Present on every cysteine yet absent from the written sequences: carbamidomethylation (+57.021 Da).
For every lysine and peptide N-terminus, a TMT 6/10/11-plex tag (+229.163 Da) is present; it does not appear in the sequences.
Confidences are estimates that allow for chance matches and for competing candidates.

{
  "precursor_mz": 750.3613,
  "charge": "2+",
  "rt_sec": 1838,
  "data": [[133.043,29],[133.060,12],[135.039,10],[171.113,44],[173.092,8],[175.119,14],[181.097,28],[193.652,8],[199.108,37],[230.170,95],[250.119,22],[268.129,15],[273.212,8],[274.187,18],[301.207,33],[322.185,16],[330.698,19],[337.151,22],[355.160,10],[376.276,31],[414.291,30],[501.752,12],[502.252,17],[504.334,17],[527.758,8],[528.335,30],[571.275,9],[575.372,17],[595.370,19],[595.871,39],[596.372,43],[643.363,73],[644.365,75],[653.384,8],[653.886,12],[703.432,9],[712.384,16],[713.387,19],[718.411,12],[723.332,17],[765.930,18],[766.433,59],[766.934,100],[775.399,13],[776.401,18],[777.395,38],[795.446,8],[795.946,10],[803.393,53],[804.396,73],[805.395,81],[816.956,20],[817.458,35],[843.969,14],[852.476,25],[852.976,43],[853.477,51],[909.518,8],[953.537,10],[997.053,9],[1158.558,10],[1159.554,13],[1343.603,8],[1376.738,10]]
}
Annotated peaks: {"y1+ +R": 175.119, "y2+ +V": 274.187, "y7+": 777.395, "b4+": 723.332, "immonium C(cam)": 133.043, "intact tag": 230.170}
Possible sequences:
#1 FACDYGPGEVR, probability 90%
PTMs: only the fixed ones | Molecular formula: C63[13C]4H99N16[15N]O20S | Calculated mass: 1498.7078 Da | Error: +0.2 ppm | Share of listed intensity explained: 12% | Backbone bonds with an ion: 3 of 10 | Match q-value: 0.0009 | Source protein: FRAS1 related extracellular matrix 2 (Frem2, D3ZG74) | Position in protein: 184-194 | Species: Rattus norvegicus | Measured neutral mass: 1498.708 Da

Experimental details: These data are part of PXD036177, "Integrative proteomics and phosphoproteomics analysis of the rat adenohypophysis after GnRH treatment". The sample originates from Rattus norvegicus. The sample was digested using trypsin. Spectra from Q Exactive HF, fragmentation method HCD.